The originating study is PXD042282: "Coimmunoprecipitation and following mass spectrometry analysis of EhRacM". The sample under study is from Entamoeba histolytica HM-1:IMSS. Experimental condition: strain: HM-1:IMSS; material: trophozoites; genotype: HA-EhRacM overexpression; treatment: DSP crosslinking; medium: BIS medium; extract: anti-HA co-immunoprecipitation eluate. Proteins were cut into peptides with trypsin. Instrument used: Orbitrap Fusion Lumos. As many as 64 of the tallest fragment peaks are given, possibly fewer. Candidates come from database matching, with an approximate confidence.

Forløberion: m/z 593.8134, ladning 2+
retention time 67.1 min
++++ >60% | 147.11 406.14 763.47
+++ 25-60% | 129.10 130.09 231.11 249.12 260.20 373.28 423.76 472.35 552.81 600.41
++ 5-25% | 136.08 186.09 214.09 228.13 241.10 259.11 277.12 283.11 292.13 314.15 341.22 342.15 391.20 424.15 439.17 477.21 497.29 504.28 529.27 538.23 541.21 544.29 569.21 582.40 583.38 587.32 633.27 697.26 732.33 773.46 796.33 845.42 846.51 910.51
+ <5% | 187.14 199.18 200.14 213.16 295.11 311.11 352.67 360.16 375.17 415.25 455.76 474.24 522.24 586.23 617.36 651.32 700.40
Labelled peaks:
  147.11 y1
  260.20 y2
  373.28 y3
  472.35 y4
  600.41 y5
  763.47 y6
  910.51 y7
  455.76 y7^2
  277.12 b2
  424.15 b3
  129.10 y1-H2O
  130.09 y1-NH3
  583.38 y5-NH3
  846.51 y7-CH4SO
  423.76 y7-CH4SO^2
  259.11 b2-H2O
  360.16 b3-CH4SO
  406.14 b3-H2O
  569.21 b4-H2O
  697.26 b5-H2O
  796.33 b6-H2O
  249.12 a2
  200.14 internal-QV-CO
  213.16 internal-VL
  228.13 internal-QV
  283.11 internal-M[+15.9949]Y-CO
  292.13 internal-YQ
  295.11 internal-FM[+15.9949]
  311.11 internal-M[+15.9949]Y
  341.22 internal-QVL
  391.20 internal-YQV
  439.17 internal-M[+15.9949]YQ
  504.28 internal-YQVL
  538.23 internal-M[+15.9949]YQV
  586.23 internal-FM[+15.9949]YQ
  136.08 immonium Y
ID: EFM[+15.9949]YQVLLK
Confidence: 0.99
Theoretical neutral mass: 1185.6104 Da | Share of listed intensity explained: 76% | Cleavages seen: 7 of 8 | Source protein: Malate dehydrogenase, putative (EHI_165350, C4M213) | Location: 16-24 | Protein's organism: Entamoeba histolytica | Order taken from the database: E1-F2